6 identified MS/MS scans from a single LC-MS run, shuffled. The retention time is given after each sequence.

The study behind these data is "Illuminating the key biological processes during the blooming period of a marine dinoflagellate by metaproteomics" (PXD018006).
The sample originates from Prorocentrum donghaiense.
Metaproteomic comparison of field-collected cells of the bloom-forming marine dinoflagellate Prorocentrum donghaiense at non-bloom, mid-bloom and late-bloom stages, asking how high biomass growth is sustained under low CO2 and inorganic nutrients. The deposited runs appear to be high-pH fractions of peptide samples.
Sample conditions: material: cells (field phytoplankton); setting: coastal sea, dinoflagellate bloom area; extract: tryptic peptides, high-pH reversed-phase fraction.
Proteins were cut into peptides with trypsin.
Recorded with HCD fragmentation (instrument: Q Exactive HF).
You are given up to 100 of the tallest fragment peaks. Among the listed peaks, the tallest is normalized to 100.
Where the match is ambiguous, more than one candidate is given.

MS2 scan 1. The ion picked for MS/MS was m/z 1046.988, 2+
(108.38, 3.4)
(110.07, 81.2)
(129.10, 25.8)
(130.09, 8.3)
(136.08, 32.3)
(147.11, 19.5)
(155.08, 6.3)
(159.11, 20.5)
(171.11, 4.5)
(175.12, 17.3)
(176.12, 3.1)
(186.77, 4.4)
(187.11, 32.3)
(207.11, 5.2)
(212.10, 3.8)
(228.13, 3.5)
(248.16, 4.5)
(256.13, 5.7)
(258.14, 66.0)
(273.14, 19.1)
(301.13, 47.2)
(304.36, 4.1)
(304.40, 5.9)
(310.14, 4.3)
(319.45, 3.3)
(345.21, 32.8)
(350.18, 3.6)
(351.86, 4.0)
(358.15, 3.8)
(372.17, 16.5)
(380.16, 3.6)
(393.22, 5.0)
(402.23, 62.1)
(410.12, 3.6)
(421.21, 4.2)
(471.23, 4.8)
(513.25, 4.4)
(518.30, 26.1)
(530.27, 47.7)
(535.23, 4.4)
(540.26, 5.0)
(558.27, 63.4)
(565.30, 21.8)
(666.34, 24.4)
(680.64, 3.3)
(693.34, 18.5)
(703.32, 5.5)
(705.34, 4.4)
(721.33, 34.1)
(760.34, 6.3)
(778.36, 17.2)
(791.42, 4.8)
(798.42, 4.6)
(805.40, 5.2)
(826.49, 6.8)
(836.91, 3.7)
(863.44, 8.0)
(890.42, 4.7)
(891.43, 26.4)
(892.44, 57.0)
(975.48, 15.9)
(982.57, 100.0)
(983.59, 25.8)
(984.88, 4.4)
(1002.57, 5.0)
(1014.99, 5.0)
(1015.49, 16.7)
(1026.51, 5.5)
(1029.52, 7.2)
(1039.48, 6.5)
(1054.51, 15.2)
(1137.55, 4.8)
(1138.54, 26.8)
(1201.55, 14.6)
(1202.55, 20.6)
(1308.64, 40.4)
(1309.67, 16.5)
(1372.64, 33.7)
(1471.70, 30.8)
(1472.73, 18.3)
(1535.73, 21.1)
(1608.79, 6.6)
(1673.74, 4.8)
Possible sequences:
  SVAYHYGLYM(+15.99)PETYGPTK (99%)
Peaks accounted for:
110.07	imm. H
258.14	b3
558.27	b5
402.23	y4
892.44	y8
530.27	a5
301.13	internal-YH
721.33	b6
1372.64	y12
345.21	y3
136.08	imm. Y
187.11	b2
1138.54	y10-CH4SO
891.43	b8
129.10	y1-H2O
666.34	y6
565.30	y5
1535.73	y13
1202.55	y10
159.11	a2
147.11	y1
273.14	internal-YH-CO
778.36	b7
372.17	internal-AYH
975.48	y9-CH4SO
1054.51	b9
1201.55	b10
130.09	y1-NH3
863.44	a8
1039.48	y9
760.34	b7-H2O
155.08	internal-GP
256.13	internal-GPT
703.32	b6-H2O
1014.99	prec-CH4SO 2+
540.26	b5-H2O
393.22	a4
1673.74	b14-H2O
171.11	internal-VA
248.16	y2
535.23	internal-AYHY
421.21	b4
358.15	internal-HYG
Elution time: 32.3 minutes

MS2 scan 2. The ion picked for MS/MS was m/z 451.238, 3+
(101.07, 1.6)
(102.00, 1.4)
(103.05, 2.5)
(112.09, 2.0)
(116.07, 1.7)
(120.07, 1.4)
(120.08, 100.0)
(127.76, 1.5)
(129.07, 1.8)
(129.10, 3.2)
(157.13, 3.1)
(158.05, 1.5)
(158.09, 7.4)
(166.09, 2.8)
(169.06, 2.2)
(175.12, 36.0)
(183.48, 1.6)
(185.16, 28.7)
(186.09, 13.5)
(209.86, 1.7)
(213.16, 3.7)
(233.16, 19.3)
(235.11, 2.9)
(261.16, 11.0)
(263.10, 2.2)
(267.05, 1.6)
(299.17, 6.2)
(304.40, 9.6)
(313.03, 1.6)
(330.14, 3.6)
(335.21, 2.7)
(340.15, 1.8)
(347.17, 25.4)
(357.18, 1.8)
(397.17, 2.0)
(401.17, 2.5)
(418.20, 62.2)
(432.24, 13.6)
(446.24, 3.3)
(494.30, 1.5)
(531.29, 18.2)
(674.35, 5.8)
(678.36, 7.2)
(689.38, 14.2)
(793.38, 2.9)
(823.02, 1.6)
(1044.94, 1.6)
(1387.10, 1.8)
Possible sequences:
  FLGQLDFLAGDR (99%)
Peaks accounted for:
120.08	imm. F
418.20	y4
175.12	y1
347.17	y3
233.16	a2
531.29	y5
186.09	internal-GQ
261.16	b2
158.09	y1-NH3
678.36	y6
299.17	internal-LGQ
674.35	b6
330.14	y3-NH3
446.24	b4
235.11	internal-DF-CO
793.38	y7
401.17	y4-NH3
263.10	internal-DF
112.09	imm. R-NH3
129.07	internal-AG
101.07	imm. Q
Elution time: 49.9 minutes

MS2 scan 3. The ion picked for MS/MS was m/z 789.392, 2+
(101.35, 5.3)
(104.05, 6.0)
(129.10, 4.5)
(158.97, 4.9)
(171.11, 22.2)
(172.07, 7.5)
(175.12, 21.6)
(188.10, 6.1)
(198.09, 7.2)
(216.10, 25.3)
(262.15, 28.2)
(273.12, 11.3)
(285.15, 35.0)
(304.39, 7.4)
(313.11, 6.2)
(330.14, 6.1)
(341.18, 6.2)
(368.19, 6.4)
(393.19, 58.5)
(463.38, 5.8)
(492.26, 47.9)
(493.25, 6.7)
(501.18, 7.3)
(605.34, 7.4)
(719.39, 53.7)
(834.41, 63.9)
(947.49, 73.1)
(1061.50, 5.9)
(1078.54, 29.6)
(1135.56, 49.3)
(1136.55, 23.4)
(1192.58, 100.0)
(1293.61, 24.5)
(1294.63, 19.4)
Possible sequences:
  IGNTGGMLDNIVMSR (99%)
Peaks accounted for:
1192.58	y11
947.49	y8
834.41	y7
393.19	y3
719.39	y6
1135.56	y10
492.26	y4
285.15	b3
1078.54	y9
262.15	y2
216.10	internal-NT
171.11	b2
175.12	y1
273.12	internal-GNT
172.07	internal-GN
605.34	y5
198.09	internal-NT-H2O
368.19	b4-H2O
330.14	internal-GNTG
188.10	internal-NT-CO
104.05	imm. M
Elution time: 41.0 minutes

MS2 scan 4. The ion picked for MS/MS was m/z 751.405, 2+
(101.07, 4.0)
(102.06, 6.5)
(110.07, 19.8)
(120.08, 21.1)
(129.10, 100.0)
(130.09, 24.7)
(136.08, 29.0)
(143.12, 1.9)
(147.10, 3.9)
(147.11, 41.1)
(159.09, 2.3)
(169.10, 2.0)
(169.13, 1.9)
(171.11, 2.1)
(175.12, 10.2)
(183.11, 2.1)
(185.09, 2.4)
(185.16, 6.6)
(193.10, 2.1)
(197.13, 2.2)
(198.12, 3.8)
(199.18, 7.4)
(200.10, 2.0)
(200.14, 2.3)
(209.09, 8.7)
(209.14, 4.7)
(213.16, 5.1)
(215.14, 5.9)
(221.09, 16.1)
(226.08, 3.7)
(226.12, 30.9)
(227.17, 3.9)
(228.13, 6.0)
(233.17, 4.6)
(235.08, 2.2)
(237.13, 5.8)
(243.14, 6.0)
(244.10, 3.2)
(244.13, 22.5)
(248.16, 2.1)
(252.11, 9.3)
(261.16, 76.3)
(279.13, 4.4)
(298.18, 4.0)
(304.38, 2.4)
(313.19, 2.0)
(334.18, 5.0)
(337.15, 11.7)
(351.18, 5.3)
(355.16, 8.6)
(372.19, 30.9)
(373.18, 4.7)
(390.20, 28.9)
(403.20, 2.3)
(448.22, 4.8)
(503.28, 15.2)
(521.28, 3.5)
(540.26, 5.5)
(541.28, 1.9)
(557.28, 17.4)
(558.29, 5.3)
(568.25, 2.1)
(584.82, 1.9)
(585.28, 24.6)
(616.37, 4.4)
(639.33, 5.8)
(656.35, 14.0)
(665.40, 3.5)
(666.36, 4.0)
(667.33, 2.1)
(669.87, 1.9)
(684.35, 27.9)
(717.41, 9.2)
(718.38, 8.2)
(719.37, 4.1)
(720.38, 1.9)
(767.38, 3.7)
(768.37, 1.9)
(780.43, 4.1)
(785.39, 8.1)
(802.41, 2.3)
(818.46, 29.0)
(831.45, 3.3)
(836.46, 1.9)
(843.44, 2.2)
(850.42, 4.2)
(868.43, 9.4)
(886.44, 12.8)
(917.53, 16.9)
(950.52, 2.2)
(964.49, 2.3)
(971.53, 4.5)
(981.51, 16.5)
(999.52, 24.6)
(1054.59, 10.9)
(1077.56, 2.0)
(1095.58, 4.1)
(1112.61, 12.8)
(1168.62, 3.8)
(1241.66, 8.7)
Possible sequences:
  YGLNHVTTLVEQK (99%)
Peaks accounted for:
129.10	y1-H2O
147.11	y1
136.08	imm. Y
818.46	y7
684.35	b6
130.09	y1-NH3
999.52	b9
585.28	b5
110.07	imm. H
557.28	a5
917.53	y8
981.51	b9-H2O
221.09	b2
503.28	y4
656.35	a6
886.44	b8
1054.59	y9
868.43	b8-H2O
717.41	y6
785.39	b7
102.06	imm. E
351.18	internal-NHV
334.18	b3
448.22	b4
971.53	a9
616.37	y5
101.07	imm. Q
767.38	b7-H2O
193.10	a2
667.33	b6-NH3
568.25	b5-NH3
584.82	y10 2+
541.28	b10-NH3 2+
768.37	b7-NH3
669.87	y12 2+
Elution time: 32.7 minutes

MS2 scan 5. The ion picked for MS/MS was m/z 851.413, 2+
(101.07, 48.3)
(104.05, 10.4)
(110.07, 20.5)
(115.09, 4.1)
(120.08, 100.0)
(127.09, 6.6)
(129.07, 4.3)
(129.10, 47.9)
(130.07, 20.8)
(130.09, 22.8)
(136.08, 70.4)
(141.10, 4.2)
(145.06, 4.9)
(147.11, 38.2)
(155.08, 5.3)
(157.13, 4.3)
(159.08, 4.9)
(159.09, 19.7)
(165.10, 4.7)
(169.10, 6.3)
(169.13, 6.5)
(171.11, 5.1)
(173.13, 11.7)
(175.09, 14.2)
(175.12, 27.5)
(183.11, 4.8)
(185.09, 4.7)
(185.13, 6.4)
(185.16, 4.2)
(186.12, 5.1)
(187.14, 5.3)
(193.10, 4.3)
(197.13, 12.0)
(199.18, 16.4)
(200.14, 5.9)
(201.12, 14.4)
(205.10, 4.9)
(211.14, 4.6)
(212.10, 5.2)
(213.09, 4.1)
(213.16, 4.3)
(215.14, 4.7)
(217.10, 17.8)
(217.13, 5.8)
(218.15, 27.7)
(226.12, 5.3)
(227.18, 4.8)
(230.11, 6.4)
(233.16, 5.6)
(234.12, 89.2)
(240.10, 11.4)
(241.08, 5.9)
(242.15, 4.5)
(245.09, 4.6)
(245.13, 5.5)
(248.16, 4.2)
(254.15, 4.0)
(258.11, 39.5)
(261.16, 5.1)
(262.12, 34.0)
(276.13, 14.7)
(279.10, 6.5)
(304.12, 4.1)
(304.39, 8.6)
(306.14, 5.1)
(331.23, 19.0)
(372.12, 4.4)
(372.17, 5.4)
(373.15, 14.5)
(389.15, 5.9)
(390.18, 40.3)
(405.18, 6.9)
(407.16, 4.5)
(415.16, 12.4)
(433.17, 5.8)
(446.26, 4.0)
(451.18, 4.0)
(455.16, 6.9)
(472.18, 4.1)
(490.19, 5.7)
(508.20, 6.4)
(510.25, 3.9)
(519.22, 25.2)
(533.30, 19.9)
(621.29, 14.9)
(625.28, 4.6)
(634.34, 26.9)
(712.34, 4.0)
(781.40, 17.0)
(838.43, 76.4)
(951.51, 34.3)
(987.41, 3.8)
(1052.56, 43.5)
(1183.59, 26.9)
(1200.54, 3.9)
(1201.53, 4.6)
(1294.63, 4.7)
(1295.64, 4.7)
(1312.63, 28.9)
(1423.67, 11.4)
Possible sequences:
  NFQEMTLGFTSDIAK (99%)
Peaks accounted for:
120.08	imm. F
234.12	a2
838.43	y8
101.07	imm. Q
129.10	y1-H2O
1052.56	y10
390.18	b3
258.11	internal-QE
147.11	y1
951.51	y9
262.12	b2
1312.63	y12
218.15	y2
634.34	y6
1183.59	y11
519.22	b4
130.09	y1-NH3
533.30	y5
331.23	y3
781.40	y7
276.13	internal-FQ
373.15	b3-NH3
201.12	y2-NH3
197.13	internal-TL-H2O
1423.67	y13-NH3
240.10	internal-QE-H2O
104.05	imm. M
405.18	internal-FQE
185.13	internal-IA
230.11	internal-QE-CO
389.15	internal-QEM
200.14	y2-H2O
490.19	internal-QEMT
372.17	b3-H2O
187.14	internal-TL-CO
171.11	internal-LG
306.14	internal-GFT
205.10	internal-GF
1295.64	y12-H2O M+1
1294.63	y12-H2O
215.14	internal-TL
245.09	b2-NH3
157.13	internal-IA-CO
451.18	internal-FTSD
446.26	y4
712.34	y13-NH3 2+
Elution time: 47.9 minutes

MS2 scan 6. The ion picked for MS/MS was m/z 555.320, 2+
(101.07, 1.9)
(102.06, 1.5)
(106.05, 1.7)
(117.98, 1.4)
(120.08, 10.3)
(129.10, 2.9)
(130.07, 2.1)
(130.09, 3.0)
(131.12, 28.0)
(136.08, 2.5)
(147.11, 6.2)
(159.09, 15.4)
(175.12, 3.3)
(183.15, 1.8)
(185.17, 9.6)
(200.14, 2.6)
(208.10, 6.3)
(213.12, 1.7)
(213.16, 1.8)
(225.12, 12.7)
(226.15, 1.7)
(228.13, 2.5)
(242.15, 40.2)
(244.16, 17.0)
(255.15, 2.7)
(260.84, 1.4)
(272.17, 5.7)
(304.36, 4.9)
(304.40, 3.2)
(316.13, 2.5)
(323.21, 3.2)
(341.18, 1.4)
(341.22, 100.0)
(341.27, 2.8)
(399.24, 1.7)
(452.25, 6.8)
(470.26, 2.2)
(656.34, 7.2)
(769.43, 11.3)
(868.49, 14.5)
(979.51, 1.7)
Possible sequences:
  IQVIWEPPK (99%)
Peaks accounted for:
341.22	b3
242.15	b2
244.16	y2
159.09	imm. W
868.49	y7
225.12	b2-NH3
769.43	b6
185.17	internal-VI-CO
656.34	y5
452.25	y4-H2O
147.11	y1
323.21	b3-H2O
130.09	y1-NH3
129.10	y1-H2O
200.14	internal-QV-CO
228.13	internal-QV
316.13	internal-WE
470.26	y4
101.07	imm. Q
213.16	internal-VI
979.51	y8-NH3
226.15	y2-H2O
399.24	internal-VIW
102.06	imm. E
Elution time: 36.1 minutes